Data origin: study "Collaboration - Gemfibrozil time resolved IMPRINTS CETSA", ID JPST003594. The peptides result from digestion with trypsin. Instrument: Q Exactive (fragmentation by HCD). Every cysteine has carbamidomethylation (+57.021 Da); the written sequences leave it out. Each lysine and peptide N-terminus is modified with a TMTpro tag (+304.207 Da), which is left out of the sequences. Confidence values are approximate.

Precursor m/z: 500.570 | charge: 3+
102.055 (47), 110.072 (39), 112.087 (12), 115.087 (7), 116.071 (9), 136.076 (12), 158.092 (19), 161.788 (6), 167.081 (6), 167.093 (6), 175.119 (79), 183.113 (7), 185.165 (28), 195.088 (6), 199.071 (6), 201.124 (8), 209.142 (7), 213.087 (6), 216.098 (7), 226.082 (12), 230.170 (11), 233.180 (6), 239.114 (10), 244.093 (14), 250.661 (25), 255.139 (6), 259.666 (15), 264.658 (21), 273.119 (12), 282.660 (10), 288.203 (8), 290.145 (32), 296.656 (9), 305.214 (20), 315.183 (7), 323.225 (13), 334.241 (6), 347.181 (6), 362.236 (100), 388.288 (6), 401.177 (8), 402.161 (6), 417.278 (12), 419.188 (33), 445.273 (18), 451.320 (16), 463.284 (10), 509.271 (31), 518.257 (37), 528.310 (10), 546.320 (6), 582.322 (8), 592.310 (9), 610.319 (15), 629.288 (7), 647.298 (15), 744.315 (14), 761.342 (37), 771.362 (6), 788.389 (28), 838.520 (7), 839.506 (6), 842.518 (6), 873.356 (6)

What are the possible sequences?
GM[Oxidation]TENEVEDR [0.99]

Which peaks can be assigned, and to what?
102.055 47 imm E
110.072 39 ?
112.087 12 imm R-NH3
115.087 7 ?
116.071 9 ?
136.076 12 ?
158.092 19 y1-NH3
161.788 6 ?
167.081 6 ?
167.093 6 ?
175.119 79 y1
183.113 7 ?
185.165 28 ?
195.088 6 ?
199.071 6 ?
201.124 8 ?
209.142 7 ?
213.087 6 ?
216.098 7 int. EN-CO
226.082 12 int. EN-H2O
230.170 11 ?
233.180 6 ?
239.114 10 ?
244.093 14 int. EN
250.661 25 ?
255.139 6 ?
259.666 15 ?
264.658 21 ?
273.119 12 y2-NH3
282.660 10 ?
288.203 8 ?
290.145 32 y2
296.656 9 ?
305.214 20 tag ion
315.183 7 ?
323.225 13 ?
334.241 6 a1
347.181 6 ?
362.236 100 b1
388.288 6 ?
401.177 8 y3-H2O
402.161 6 y3-NH3
417.278 12 ?
419.188 33 y3
445.273 18 b2-CH4SO
451.320 16 ?
463.284 10 ?
509.271 31 b2
518.257 37 y4
528.310 10 ?
546.320 6 b3-CH4SO
582.322 8 a3
592.310 9 b3-H2O
610.319 15 b3
629.288 7 y5-H2O
647.298 15 y5
744.315 14 y6-NH3
761.342 37 y6
771.362 6 ?
788.389 28 ?
838.520 7 ?
839.506 6 ?
842.518 6 ?
873.356 6 y7-NH3

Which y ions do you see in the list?
y1, y2, y3, y4, y5 and y6.

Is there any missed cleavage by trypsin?
Count: 0.

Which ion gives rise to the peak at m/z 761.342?
What appears at m/z 761.342 is y6, namely the last 6 residues (NEVEDR), charge 1+.